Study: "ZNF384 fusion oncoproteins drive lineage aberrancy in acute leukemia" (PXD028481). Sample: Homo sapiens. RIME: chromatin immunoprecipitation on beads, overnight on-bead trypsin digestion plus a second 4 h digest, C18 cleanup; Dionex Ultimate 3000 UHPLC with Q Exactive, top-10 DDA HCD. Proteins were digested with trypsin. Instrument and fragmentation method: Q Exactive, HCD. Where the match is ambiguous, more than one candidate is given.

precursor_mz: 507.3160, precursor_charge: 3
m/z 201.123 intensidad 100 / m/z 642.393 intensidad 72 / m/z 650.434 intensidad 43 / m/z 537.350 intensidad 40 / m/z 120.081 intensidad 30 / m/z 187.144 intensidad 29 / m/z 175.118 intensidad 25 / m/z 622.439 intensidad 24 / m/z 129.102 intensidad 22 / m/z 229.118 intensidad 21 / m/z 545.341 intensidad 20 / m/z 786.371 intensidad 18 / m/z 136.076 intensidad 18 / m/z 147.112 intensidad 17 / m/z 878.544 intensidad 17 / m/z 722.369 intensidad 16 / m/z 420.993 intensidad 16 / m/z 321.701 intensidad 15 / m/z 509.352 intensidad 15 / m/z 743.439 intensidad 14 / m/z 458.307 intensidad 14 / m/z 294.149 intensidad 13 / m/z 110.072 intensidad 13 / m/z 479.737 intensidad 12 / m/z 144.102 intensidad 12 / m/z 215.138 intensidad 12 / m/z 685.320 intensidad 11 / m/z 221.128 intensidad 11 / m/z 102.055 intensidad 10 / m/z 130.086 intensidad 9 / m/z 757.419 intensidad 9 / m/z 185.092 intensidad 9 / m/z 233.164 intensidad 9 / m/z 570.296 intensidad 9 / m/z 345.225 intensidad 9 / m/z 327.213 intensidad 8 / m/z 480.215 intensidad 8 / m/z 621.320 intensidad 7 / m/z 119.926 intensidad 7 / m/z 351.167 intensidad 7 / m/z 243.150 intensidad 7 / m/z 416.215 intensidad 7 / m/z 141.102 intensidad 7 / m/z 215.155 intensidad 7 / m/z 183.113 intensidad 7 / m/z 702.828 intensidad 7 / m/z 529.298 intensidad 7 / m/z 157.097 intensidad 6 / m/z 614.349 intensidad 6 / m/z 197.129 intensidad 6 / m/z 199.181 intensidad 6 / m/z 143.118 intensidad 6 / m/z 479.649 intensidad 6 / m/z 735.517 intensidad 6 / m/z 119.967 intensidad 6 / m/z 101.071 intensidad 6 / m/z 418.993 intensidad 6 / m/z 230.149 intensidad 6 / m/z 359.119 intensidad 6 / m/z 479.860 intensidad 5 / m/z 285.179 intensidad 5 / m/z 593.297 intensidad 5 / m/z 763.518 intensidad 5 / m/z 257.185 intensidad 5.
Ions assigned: 175.118 [y1 +R], 345.225 [y3 +AV], 458.307 [y4 +L], 545.341 [y5 +S], 642.393 [y6 +P], 321.701 [y6 2+], 757.419 [y7 +D], 327.213 [b3 +RLG], 537.350 [b5 +PL], 650.434 [b6 +L], 763.518 [b7 +L], 878.544 [b8 +D], 509.352 [a5], 622.439 [a6]
Suggested sequence: RLGPLLLDPSLAVR
P(correct): 99%
Mods: none
Molecular formula: C69H122N20O18
Calculated mass: 1518.9246 Da
Precursor mass error: +1.0 ppm
Share of listed intensity explained: 34%
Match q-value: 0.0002
Organism: Homo sapiens
Residues whose order the peaks leave open: R1-G3, P4-L5, A12-V13